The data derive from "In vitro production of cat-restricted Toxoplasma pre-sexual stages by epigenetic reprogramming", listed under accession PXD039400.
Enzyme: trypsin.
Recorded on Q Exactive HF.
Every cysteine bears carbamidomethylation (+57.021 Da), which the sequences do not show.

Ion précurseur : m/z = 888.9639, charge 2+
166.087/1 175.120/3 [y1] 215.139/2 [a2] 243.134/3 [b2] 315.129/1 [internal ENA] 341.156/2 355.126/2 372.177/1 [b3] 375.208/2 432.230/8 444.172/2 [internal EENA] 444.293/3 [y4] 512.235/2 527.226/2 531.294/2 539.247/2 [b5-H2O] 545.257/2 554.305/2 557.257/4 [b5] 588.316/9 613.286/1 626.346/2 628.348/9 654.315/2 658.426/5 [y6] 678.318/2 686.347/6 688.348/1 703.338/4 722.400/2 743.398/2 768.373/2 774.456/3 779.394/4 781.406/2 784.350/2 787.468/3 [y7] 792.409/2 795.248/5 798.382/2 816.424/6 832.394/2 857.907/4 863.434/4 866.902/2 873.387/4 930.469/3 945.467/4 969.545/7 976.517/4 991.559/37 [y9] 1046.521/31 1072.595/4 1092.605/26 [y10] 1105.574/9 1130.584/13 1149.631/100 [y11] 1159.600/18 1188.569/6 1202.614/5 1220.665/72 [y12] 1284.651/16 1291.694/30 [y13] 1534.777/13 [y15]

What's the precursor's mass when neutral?
It is 1775.913 Da, since (m/z − 1.00728) × 2 gives that value.

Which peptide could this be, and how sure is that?
IEENAAGTGFETIGLVR
Estimated confidence: confident
Apparently also in the isolation window: VM[Oxidation]NQMLTEIDGVGPMK (2+, m/z 889.93): 375.21 y3, 432.23 y4, 531.29 y5, 588.32 y6, 816.42 y8, 945.47 y9, 1046.52 y10, 1159.60 y11